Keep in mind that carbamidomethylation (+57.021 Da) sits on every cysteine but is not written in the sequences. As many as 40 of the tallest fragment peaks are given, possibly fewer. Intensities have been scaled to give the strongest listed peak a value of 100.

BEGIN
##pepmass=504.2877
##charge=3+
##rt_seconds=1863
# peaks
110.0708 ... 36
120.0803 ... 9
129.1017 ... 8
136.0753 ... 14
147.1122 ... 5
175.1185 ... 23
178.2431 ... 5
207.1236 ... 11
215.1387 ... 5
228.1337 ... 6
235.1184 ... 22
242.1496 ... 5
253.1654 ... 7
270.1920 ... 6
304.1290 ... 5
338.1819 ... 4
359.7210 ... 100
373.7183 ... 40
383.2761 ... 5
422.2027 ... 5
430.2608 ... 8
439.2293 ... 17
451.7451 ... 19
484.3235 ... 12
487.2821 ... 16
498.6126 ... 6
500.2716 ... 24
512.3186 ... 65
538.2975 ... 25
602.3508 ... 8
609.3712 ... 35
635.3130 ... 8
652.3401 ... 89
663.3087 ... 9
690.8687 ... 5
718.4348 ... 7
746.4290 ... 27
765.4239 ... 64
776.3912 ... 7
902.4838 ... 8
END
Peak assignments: 110.0708: imm(H) | 136.0753: imm(Y) | 175.1185: y1 | 207.1236: PH-CO internal | 228.1337: LN internal | 235.1184: PH internal | 253.1654: b2-NH3 | 270.1920: b2 | 338.1819: y2 | 373.7183: b6^2 | 383.2761: b3 | 422.2027: y3-NH3 | 430.2608: b7^2 | 439.2293: y3 | 451.7451: y7^2 | 484.3235: a4 | 487.2821: b8^2 | 498.6126: parent-NH3^3 | 500.2716: y8^2 | 512.3186: b4 | 538.2975: y4 | 609.3712: b5 | 635.3130: y5-NH3 | 652.3401: y5 | 690.8687: y11-NH3^2 | 718.4348: a6 | 746.4290: b6 | 765.4239: y6 | 902.4838: y7
Possible identities: {"LRLEPHLNVTYR": 0.99}
Modified residues: none | Formula: C68H111N21O18 | Theoretical neutral mass: 1509.8416 Da | Intensity explained: 79% | Cleavages seen: 10 of 11 | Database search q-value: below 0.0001 | Order taken from the database: L1-R2

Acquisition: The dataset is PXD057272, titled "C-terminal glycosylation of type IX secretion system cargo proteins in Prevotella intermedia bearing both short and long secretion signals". Sample source (organism): Prevotella intermedia ATCC 25611 = DSM 20706. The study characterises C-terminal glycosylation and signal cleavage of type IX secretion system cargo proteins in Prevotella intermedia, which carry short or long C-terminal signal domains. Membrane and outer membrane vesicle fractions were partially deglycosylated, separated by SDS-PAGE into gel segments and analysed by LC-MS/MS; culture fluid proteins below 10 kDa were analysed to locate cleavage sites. Sample details: strain: ATCC 25611; medium: brain-heart infusion and tryptic soy broth with hemin, vitamin K and cysteine; time: 24 h growth. The enzyme used for digestion was trypsin. Data were collected on Orbitrap Fusion Lumos.